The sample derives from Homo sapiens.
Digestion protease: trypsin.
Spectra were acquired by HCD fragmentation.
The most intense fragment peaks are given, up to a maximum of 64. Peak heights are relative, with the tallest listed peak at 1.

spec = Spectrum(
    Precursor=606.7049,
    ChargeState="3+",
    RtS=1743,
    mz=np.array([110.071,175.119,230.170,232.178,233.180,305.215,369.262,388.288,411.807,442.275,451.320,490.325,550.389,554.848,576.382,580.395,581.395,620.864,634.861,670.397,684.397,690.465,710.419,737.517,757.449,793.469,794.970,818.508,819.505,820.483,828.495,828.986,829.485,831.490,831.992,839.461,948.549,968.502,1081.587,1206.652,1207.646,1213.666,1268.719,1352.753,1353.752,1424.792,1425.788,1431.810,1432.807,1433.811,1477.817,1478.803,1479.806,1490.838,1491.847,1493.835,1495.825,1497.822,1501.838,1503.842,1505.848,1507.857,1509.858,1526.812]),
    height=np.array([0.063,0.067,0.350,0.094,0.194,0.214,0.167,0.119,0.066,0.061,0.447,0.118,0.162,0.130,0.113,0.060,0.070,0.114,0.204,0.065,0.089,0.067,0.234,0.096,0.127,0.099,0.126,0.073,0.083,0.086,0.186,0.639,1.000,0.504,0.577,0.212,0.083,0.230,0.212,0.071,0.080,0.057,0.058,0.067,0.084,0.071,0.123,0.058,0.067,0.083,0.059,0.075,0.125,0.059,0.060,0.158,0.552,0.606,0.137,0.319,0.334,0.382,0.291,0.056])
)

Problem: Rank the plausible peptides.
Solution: [TMTpro]-K[TMTpro]IEEC[Carbamidomethyl]VK[TMTpro]
Match confidence: almost certain

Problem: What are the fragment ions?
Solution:
ion	m/z
cleaved tag	305.215
b1 2+	369.262
y1	451.320
b3 2+	490.325
y2	550.389
b4 2+	554.848
b5 2+	634.861
b6 2+	684.397
y3	710.419
b1	737.517
y4	839.461
y5	968.502
y6	1081.587
b5	1268.719

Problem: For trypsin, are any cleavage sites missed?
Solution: 1 left uncut: after K1.

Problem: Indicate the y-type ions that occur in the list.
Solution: y1, y2, y3, y4, y5 and y6.

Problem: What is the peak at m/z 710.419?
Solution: The signal at m/z 710.419 is annotated y3: the last 3 residues (CVK), charge 1+.